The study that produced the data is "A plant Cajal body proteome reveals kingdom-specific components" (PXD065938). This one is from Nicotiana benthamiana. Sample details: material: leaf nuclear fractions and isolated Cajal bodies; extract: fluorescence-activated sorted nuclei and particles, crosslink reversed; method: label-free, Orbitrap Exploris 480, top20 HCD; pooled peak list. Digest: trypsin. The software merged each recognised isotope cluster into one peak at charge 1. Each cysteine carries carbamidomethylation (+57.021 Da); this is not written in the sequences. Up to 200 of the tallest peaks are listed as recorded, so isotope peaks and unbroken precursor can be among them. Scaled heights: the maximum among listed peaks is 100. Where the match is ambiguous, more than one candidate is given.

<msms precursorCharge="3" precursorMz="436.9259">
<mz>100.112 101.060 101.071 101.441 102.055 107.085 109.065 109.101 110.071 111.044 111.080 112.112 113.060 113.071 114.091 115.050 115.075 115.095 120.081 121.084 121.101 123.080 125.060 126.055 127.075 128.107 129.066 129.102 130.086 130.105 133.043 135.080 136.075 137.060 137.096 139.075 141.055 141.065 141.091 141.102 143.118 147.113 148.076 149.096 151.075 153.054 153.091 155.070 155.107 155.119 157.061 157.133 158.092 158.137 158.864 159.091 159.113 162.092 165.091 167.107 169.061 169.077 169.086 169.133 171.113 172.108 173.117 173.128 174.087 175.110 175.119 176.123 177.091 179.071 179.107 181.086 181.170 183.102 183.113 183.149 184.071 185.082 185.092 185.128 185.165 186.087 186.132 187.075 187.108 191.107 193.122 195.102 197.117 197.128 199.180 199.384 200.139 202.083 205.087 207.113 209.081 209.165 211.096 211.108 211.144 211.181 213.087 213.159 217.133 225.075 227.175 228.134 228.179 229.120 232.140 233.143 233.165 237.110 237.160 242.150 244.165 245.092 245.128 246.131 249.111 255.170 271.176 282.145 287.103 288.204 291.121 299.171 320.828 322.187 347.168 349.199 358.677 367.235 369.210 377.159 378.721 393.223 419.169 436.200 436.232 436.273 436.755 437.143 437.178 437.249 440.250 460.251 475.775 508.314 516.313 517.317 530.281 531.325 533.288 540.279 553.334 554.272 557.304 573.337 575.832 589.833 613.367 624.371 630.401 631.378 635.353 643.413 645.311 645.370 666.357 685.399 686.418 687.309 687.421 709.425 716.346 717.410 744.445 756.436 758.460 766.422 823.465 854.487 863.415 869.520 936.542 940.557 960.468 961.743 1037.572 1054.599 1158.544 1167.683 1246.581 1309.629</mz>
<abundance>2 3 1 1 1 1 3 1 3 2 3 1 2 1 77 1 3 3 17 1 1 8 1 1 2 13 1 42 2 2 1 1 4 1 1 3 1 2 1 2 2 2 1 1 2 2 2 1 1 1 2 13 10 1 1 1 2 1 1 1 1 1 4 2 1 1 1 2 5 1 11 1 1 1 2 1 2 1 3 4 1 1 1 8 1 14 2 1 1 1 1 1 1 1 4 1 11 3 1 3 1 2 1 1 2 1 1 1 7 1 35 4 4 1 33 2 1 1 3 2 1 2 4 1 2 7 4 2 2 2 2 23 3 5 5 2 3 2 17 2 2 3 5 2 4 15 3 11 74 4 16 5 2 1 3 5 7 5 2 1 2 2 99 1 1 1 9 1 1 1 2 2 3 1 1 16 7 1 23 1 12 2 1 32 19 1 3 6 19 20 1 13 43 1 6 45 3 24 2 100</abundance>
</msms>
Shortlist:
1. [Acetyl]-VINALAKPIDGR	0.75
2. other	0.25
Neutral mass: 1307.756 Da
Explained peaks: 114.091 is a1; 115.095 is a1 isotope; 157.133 is internal AL-CO; 158.092 is y1-NH3; 158.137 is internal AL-CO isotope; 174.087 is y3++; 175.119 is y1; 176.123 is y1 isotope; 183.149 is internal PI-CO; 185.128 is internal AL; 186.087 is internal NA; 186.132 is internal AL isotope; 200.139 is internal AK; 211.144 is internal PI; 227.175 is a2; 228.134 is internal IN; 228.179 is a2 isotope; 229.120 is internal ID; 232.140 is y2; 233.143 is y2 isotope; 237.160 is b2-H2O; 255.170 is b2; 299.171 is internal INA; 347.168 is y3; 369.210 is b3; 378.721 is y7++; 440.250 is b4; 460.251 is y4; 540.279 is y5-NH3; 553.334 is b5; 557.304 is y5; 575.832 is y11-NH3++; 624.371 is b6; 685.399 is y6; 756.436 is y7; 869.520 is y8; 940.557 is y9; 1037.572 is y10-NH3; 1054.599 is y10; 1167.683 is y11